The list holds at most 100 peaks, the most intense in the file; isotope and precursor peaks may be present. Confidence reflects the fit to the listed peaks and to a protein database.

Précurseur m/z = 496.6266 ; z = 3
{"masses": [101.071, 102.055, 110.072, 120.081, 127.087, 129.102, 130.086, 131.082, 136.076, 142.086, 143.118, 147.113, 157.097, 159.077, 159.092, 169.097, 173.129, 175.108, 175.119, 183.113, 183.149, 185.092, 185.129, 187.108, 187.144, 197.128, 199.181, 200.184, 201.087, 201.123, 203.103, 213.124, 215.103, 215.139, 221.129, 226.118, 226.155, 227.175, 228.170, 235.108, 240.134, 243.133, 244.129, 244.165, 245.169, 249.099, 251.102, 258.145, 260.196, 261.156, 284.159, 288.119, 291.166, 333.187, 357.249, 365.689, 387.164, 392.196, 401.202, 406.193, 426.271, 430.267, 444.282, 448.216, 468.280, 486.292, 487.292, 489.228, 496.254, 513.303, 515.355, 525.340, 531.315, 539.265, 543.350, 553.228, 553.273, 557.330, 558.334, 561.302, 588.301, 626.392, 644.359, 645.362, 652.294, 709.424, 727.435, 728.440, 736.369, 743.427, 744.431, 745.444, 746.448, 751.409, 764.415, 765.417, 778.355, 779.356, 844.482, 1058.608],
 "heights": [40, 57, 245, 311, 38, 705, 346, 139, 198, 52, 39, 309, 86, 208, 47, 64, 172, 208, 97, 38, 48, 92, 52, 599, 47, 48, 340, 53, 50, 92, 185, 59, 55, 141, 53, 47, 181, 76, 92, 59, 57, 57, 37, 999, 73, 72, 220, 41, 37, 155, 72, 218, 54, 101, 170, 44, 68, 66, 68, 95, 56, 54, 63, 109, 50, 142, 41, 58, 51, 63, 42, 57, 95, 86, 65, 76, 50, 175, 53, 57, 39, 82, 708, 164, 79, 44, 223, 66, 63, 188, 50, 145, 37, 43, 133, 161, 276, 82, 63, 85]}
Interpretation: TTVKTITVSAELPK
Match confidence: firm, 99%
Modifications: none
Calculated monoisotopic mass: 1486.8607 Da
Error: -1.8 ppm
Bonds covered: 11 of 13
Taxon: Homo sapiens
Order not shown by the fragments: V3-K4
Explained peaks:
- imm(E), 102.06
- y1-H2O, 129.10
- y1-NH3, 130.09
- y1, 147.11
- a2, 175.11
- b2-H2O, 185.09
- b2, 203.10
- y2-H2O, 226.16
- internal-VSA-H2O, 240.13
- y2, 244.17
- y2 iso1, 245.17
- internal-VSA, 258.15
- b3-H2O, 284.16
- internal-SAE, 288.12
- y3, 357.25
- internal-SAEL, 401.20
- b4, 430.27
- internal-KTIT, 444.28
- y4-H2O, 468.28
- y4, 486.29
- y4 iso1, 487.29
- b5-H2O, 513.30
- b5, 531.32
- y5, 557.33
- y5 iso1, 558.33
- b6-H2O, 626.39
- y6, 644.36
- y6 iso1, 645.36
- b7-H2O, 727.44
- b7-H2O iso1, 728.44
- y7, 743.43
- y7 iso1, 744.43
- b7, 745.44
- b7 iso1, 746.45
- y8, 844.48
- y10, 1058.61

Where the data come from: Material from Homo sapiens was analysed. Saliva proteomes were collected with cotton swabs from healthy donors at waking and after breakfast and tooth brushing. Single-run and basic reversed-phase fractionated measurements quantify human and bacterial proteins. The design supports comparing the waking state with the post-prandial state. The digestion used trypsin. The data were collected using HCD fragmentation.